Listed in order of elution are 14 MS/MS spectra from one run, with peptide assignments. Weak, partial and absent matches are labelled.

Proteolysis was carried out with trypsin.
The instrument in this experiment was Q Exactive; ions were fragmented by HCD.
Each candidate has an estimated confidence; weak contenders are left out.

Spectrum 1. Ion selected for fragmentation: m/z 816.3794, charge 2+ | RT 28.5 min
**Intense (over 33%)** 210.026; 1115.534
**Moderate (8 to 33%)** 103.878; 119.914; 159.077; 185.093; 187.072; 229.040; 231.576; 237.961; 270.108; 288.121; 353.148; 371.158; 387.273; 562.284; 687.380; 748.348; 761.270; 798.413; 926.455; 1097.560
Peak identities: 562.284: y6 | 748.348: y8 +AD | 1115.534: y12 | 187.072: b2 +DA | 288.121: b3 +T | 270.108: b3-H2O | 371.158: b4-H2O | 159.077: a2
Assignment: DATTQPAAQADAN(deam)GTAK, 80%

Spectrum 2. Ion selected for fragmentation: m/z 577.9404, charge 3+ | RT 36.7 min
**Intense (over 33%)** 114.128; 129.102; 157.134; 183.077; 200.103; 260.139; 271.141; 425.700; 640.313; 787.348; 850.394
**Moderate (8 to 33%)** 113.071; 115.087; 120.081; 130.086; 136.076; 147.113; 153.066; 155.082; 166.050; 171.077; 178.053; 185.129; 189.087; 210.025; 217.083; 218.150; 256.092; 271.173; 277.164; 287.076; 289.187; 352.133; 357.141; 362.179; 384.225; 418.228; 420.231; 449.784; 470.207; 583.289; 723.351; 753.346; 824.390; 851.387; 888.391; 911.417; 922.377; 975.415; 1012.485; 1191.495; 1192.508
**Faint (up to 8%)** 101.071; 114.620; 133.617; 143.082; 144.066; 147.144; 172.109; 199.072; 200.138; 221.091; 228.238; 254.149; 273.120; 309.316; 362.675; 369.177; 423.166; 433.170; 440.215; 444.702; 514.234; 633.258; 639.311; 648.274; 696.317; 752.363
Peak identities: 147.113: y1 +K | 218.150: y2 +A | 289.187: y3 +A | 420.231: y4 +M | 583.289: y5 +Y | 640.313: y6 +G | 787.348: y7 +M(ox) | 888.391: y8 +T | 444.702: y8^2 | 1191.495: y11 +DTS | 200.103: b2 +AQ | 271.141: b3 +A | 384.225: b4 +L | 129.102: y1-H2O | 130.086: y1-NH3 | 200.138: y2-H2O | 723.351: y7-CH4SO | 183.077: b2-NH3 | 172.109: a2 | 115.087: internal AA-CO | 143.082: internal AA | 157.134: internal AL-CO | 171.077: internal TS-H2O | 185.129: internal AL | 189.087: internal TS | 199.072: internal DT-H2O | 217.083: internal DT | 221.091: internal GY | 352.133: internal GYM | 101.071: Imm-Q | 136.076: Imm-Y | 1192.508: y11 iso1
Assignment: AQALRDTSTM(ox)GYMAAK via the M+1 peak, 90%
Mods: oxidation on M10
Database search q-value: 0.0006

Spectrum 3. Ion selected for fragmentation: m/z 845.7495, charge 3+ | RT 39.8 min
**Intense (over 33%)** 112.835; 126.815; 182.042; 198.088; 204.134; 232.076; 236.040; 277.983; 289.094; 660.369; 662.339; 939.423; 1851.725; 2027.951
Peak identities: 204.134: y2 +GK | 660.369: y7 | 232.076: b2 +AC(cam) | 289.094: b3 +G
Assignment: AC(cam)GATIVN(deam)RTEELKESDVGTQAGK, 55%

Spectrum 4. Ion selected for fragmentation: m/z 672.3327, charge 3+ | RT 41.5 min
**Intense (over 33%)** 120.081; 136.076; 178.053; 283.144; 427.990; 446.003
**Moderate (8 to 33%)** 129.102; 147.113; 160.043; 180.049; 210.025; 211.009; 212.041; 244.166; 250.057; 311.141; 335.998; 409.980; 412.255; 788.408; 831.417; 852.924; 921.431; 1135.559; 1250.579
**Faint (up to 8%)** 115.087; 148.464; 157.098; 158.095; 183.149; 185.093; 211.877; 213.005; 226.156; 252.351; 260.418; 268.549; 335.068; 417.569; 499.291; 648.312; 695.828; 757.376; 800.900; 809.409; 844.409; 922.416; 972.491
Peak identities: 147.113: y1 +K | 244.166: y2 +P | 412.255: y4 +PA | 499.291: y5 +S | 757.376: y7 +EE | 972.491: y9 +SK | 1135.559: y10 +Y | 1250.579: y11 +D | 311.141: b2 +FY | 129.102: y1-H2O | 226.156: y2-H2O | 283.144: a2 | 120.081: Imm-F | 136.076: Imm-Y
Assignment: FYSPIRDYSKEESPAPK via the M+1 peak, 90%
Mods: none
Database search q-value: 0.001

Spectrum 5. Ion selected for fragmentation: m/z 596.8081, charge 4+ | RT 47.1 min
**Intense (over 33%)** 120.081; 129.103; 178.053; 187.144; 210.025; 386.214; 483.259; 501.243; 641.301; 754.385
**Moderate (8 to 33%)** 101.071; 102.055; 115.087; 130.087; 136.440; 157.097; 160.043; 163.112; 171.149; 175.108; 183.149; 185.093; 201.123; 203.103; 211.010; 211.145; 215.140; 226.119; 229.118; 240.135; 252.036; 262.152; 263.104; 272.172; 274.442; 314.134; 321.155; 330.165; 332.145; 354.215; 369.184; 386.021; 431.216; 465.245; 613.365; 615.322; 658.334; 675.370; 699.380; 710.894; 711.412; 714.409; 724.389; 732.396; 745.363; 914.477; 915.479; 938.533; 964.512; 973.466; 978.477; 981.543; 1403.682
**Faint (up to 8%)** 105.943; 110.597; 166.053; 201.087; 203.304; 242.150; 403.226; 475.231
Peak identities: 272.172: y2 +PR | 386.214: y3 +N | 501.243: y4 +D | 658.334: y5 +R(cit) | 981.543: y8 +PLL | 732.396: y12^2 | 203.103: b2 +TT | 332.145: b3 +E | 431.216: b4 +V | 1403.682: b12 | 369.184: y3-NH3 | 641.301: y5-NH3 | 321.155: y5-NH3^2 | 754.385: y6-NH3 | 964.512: y8-NH3 | 675.370: y11-NH3^2 | 185.093: b2-H2O | 314.134: b3-H2O | 175.108: a2 | 330.165: internal TEV | 354.215: internal PQK | 483.259: internal PQKE | 101.071: Imm-Q | 102.055: Imm-E | 120.081: Imm-F
Assignment: TTEVVEFDPQKEPLLR(cit)DNPR, 40%

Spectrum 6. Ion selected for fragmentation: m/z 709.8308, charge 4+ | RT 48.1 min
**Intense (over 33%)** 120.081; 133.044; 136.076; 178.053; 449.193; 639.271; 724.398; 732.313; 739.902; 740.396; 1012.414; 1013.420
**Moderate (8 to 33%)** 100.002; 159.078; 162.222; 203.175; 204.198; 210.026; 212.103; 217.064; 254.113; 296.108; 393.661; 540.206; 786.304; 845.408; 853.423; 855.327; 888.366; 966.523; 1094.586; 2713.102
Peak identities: 724.398: y6 | 966.523: y8 +LE | 1094.586: y9 +Q | 739.902: y13^2 | 540.206: b5 | 639.271: b6 +V | 786.304: b7 +M(ox) | 393.661: b7^2 | 159.078: internal TG | 120.081: Imm-F | 133.044: Imm-C(cam) | 136.076: Imm-Y
Assignment: HDETGVM(ox)C(cam)YFTPSSIQLEPHELTK via the M+1 peak, 90%
Mods: oxidation on M7 and carbamidomethylation on C8
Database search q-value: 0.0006

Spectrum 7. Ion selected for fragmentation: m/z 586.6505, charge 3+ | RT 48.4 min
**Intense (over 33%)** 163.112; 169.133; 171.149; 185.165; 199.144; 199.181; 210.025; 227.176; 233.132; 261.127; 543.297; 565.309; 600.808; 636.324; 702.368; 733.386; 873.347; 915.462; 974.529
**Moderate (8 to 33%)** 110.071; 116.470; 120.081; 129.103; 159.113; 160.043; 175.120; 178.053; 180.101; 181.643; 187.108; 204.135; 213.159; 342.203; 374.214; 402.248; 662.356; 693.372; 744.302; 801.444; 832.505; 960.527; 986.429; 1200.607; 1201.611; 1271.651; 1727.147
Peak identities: 175.120: y1 +R | 402.248: y3 +IN | 565.309: y4 +Y | 702.368: y5 +H | 801.444: y6 +V | 915.462: y7 +N | 543.297: y9^2 +GL | 1200.607: y10 +N(deam) | 600.808: y10^2 | 1271.651: y11 +A | 636.324: y11^2 | 227.176: b2 +LI | 374.214: b3 +M(ox) | 199.181: a2 | 110.071: Imm-H | 1201.611: y10 iso1
Assignment: LIM(ox)LAN(deam)GLNVHYINR, 90%
Mods: oxidation on M3 and deamidation on N6

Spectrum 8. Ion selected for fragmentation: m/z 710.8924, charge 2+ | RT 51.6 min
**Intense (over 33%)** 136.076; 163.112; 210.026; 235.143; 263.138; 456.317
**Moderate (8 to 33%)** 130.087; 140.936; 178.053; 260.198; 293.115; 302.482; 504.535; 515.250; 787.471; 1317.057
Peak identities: 260.198: y2 +IK | 456.317: y4 +PV | 787.471: y7 +M(ox)AI | 263.138: b2 +VY | 130.087: y1-NH3 | 235.143: a2 | 293.115: internal YE | 136.076: Imm-Y
Assignment: VYEELM(ox)AIPVIK, 80%

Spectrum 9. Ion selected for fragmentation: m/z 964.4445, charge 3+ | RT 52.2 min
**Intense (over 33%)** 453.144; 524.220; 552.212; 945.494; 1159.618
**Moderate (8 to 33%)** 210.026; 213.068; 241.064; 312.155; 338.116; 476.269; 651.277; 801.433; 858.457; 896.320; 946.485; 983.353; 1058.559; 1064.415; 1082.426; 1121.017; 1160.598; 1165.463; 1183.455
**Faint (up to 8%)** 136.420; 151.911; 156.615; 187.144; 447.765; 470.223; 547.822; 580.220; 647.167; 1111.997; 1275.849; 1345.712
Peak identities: 476.269: y4 | 801.433: y7 +PVE | 858.457: y8 +G | 945.494: y9 +S | 1058.559: y10 +I | 1159.618: y11 +T | 1345.712: y13 +SV | 1121.017: y21^2 | 241.064: b2 +C(pyrocam)P | 338.116: b3 +P | 453.144: b4 +D | 552.212: b5 +V | 651.277: b6 +V | 213.068: a2 | 312.155: internal PDV
Assignment: C(pyrocam)PPDVVPAC(cam)HNSNDSVTISGPVESLEK, 40%

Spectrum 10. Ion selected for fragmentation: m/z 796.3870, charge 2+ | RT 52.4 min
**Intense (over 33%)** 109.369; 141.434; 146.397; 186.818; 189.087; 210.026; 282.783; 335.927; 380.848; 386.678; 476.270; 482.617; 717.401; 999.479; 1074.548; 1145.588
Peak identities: 717.401: y6 | 1074.548: y9 +DEL | 1145.588: y10 +A | 189.087: b2 +TS
Assignment: TSEEADELLETINK, 45%; else TSEEADELLQTLDK, 15%
More than one peptide fits the precursor and some of the fragments.

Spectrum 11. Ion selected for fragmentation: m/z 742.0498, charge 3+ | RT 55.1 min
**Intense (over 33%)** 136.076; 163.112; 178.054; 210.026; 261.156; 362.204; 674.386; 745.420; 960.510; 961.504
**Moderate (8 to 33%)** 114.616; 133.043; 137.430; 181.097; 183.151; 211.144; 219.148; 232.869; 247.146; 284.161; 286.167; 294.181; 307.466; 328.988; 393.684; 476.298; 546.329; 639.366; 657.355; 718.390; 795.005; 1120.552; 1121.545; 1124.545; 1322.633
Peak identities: 261.156: y3 +GGK | 362.204: y4 +T | 546.329: y6 +AL | 674.386: y7 +Q | 745.420: y8 +A | 960.510: y10 +SQ | 1120.552: y11 +C(cam) | 961.504: y18^2 | 657.355: y7-NH3 | 284.161: b3-H2O | 183.151: internal PI-CO | 211.144: internal PI | 133.043: Imm-C(cam) | 136.076: Imm-Y
Assignment: LSTPITLDVYC(cam)SQAQALTGGK via the M+1 peak, 90%
Mods: carbamidomethylation on C11
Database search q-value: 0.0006

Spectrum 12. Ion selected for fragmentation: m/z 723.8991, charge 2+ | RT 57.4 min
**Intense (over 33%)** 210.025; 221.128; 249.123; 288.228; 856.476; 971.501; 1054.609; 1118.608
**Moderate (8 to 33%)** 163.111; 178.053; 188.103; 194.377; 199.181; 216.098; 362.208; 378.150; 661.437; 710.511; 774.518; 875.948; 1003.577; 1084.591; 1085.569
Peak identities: 856.476: y8 | 971.501: y9 +D | 1084.591: y10 +I | 249.123: b2 +TF | 362.208: b3 +L | 221.128: a2
Assignment: TFLIDPVEVVEGK via the M+1 peak, 45%; else TFLIDPVEVVGEK via the M+1 peak, 45%
More than one peptide fits the precursor and some of the fragments.

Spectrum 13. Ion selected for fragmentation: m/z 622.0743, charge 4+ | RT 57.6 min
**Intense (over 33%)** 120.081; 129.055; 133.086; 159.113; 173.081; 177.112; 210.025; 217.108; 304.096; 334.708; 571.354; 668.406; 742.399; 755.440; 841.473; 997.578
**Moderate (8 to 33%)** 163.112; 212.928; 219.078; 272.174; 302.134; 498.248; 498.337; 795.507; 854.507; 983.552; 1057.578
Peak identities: 571.354: y5 | 668.406: y6 +P | 334.708: y6^2 | 755.440: y7 +S | 854.507: y8 +V | 983.552: y9 +E | 742.399: y14-H2O^2 | 120.081: Imm-F
Assignment: GPQTGGISGLDSFGNLEVSPPVTVR via the M+1 peak, 60%

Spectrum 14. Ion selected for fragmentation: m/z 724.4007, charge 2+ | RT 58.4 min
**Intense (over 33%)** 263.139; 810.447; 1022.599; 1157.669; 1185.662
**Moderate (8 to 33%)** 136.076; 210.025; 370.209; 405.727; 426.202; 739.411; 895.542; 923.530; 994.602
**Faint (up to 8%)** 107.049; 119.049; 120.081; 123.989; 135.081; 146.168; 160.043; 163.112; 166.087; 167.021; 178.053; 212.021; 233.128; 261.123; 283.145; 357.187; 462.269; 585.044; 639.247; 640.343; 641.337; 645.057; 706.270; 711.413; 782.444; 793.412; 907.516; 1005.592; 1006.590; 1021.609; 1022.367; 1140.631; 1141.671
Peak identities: 166.087: y1 +F | 263.139: y2 +P | 426.202: y3 +Y | 357.187: b3 +RAE | 640.343: b6 +PSV | 739.411: b7 +V | 370.209: b7^2 | 810.447: b8 +A | 405.727: b8^2 | 923.530: b9 +I | 462.269: b9^2 | 1022.599: b10 +V | 1185.662: b11 +Y | 793.412: b8-NH3 | 711.413: a7 | 895.542: a9 | 994.602: a10 | 1157.669: a11 | 233.128: internal YP-CO | 261.123: internal YP | 120.081: Imm-F | 136.076: Imm-Y
Assignment: RAEPSVVAIVYPF, 99%
Mods: none
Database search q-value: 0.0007